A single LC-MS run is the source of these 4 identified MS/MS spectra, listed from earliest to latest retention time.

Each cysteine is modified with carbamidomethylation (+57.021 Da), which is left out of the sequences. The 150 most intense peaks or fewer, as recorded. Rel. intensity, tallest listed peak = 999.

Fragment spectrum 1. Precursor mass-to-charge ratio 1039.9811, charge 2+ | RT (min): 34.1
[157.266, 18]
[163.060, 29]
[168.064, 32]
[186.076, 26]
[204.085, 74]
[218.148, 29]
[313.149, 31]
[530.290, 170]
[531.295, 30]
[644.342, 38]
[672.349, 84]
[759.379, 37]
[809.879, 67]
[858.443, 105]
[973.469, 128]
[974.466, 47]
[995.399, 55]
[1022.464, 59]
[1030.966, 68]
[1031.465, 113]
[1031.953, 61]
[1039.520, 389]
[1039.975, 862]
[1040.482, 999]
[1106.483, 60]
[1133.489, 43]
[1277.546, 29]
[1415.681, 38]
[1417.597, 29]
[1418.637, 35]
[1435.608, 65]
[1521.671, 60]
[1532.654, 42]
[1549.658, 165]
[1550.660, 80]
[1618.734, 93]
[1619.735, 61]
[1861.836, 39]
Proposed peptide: CREILSVDCSTNNPSQAK
Conf.: highly likely, 90%
Monoisotopic mass: 2077.9521 Da; Intensity explained: 76%; Precursor neutral mass: 2077.948 Da
Peaks accounted for:
1040.482: precursor 2+ isotope
1039.975: precursor 2+
530.290: y5
1549.658: b13
973.469: b8
1031.465: precursor-NH3 2+
858.443: b7
672.349: b5
1550.660: b13 isotope
1030.966: precursor-H2O 2+
1435.608: b12
1106.483: y10
1521.671: a13
974.466: b8 isotope
1133.489: b9
1532.654: b13-NH3
1861.836: b16
644.342: y6
759.379: b6
313.149: int PSQ
531.295: y5 isotope
1417.597: b12-H2O
218.148: y2

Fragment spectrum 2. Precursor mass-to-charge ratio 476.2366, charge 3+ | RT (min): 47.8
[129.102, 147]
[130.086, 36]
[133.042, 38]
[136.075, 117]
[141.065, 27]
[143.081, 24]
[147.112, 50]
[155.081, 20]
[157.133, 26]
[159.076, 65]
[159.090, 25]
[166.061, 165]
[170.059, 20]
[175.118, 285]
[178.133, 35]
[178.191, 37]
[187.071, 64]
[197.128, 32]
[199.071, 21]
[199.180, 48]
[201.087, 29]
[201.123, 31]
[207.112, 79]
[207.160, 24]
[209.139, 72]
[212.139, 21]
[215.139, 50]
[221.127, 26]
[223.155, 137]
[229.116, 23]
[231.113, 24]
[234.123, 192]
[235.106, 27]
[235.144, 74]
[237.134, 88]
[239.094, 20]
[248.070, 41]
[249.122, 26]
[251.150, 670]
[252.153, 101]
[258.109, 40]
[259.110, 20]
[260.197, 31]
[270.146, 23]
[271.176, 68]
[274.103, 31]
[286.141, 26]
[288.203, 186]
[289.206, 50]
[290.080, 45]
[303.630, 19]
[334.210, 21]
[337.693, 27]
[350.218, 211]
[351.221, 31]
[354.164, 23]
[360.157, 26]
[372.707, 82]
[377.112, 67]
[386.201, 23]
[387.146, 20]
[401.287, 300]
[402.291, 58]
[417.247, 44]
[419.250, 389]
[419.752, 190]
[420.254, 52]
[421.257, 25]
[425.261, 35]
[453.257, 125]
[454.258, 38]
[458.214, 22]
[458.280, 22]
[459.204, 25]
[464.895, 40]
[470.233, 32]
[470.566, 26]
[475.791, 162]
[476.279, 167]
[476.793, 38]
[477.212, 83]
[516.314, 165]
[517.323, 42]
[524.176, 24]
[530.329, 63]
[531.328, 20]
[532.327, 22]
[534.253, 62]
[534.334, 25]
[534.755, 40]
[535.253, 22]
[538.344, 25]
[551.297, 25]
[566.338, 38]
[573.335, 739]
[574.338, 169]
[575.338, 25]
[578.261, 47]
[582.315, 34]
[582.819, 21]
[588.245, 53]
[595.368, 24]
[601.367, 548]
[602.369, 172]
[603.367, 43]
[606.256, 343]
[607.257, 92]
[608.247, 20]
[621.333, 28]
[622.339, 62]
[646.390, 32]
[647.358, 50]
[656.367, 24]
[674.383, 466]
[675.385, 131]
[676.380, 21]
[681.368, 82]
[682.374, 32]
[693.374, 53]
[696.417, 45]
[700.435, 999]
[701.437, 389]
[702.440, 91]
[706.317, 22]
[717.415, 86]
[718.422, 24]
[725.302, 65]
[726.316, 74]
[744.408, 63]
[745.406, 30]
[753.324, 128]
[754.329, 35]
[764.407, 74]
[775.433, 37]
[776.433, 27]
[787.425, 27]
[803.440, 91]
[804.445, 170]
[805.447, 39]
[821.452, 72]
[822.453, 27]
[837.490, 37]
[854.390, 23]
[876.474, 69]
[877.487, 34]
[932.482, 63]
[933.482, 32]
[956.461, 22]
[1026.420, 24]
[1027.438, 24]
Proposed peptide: KTSCEFTGDILR
Conf.: almost certain, 99%
Monoisotopic mass: 1425.6922 Da; Intensity explained: 31%; Precursor neutral mass: 1425.688 Da
Peaks accounted for:
573.335: y5
674.383: y6
606.256: b5
401.287: y3
175.118: y1
288.203: y2
574.338: y5 isotope
516.314: y4
675.385: y6 isotope
753.324: b6
607.257: b5 isotope
803.440: y7-H2O
821.452: y7
271.176: y2-NH3
377.112: int SCE
932.482: y8-H2O
402.291: y3 isotope
588.245: b5-H2O
289.206: y2 isotope
578.261: a5
133.042: Imm-C(cam)
754.329: b6 isotope
470.233: precursor-H2O 3+
933.482: y8-H2O isotope
274.103: int TGD
337.693: y6 2+
822.453: y7 isotope
470.566: precursor-H2O 3+ isotope
286.141: int GDI
575.338: y5 2nd isotope
459.204: b4-H2O
1026.420: b9
656.367: y6-H2O
212.139: b2-H2O
303.630: b5 2+

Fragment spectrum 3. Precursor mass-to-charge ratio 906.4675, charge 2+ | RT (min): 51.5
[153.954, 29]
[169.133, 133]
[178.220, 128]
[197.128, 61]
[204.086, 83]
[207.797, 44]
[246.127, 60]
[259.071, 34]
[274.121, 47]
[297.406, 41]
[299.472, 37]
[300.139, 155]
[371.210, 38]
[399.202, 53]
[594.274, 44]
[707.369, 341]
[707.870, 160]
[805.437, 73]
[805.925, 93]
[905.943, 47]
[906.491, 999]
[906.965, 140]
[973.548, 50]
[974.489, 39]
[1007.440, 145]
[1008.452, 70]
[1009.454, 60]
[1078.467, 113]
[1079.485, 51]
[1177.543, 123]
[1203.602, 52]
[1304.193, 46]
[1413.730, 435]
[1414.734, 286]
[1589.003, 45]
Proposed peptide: MAPVPLDDSNRPASLTK
Conf.: highly likely, 90%
Monoisotopic mass: 1810.9247 Da; Intensity explained: 42%; Precursor neutral mass: 1810.920 Da
Peaks accounted for:
1413.730: y13
707.369: y13 2+
1414.734: y13 isotope
707.870: y13 2+ isotope
300.139: b3
169.133: int PV-CO
805.437: y15 2+
197.128: int PV
399.202: b4
1203.602: y11
973.548: y9
371.210: a4

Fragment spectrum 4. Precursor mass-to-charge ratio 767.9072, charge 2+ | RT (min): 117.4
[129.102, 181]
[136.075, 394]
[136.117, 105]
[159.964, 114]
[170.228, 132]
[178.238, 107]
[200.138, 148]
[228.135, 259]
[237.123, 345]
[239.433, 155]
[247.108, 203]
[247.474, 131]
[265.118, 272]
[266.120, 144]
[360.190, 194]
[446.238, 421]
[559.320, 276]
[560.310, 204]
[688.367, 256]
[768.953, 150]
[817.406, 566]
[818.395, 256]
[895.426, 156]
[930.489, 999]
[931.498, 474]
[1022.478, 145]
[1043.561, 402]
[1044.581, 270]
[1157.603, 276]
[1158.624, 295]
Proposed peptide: YTLNILEEIGGGQK
Conf.: almost certain, 99%
Monoisotopic mass: 1533.8039 Da; Intensity explained: 71%; Precursor neutral mass: 1533.800 Da
Peaks accounted for:
930.489: y9
817.406: y8
931.498: y9 isotope
446.238: y5
1043.561: y10
136.075: Imm-Y
237.123: a2
559.320: y6
1157.603: y11
265.118: b2
228.135: int LN
688.367: y7
247.108: b2-H2O
360.190: b3-H2O
129.102: y1-H2O
200.138: int LN-CO

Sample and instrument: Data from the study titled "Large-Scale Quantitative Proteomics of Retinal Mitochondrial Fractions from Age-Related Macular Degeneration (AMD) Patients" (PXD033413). Material from Homo sapiens was analysed. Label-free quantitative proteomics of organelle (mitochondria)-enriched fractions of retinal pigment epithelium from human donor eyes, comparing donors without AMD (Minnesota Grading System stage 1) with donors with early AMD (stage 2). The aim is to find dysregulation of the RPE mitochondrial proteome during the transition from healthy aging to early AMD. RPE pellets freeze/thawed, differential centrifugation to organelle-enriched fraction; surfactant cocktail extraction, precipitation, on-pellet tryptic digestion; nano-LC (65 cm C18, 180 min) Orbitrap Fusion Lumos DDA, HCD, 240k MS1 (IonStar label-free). The sample: material: retinal pigment epithelium, organelle-enriched fraction; clinical group: no AMD (Minnesota Grading System stage 1). The digest was prepared with trypsin. MS used: Orbitrap Fusion Lumos.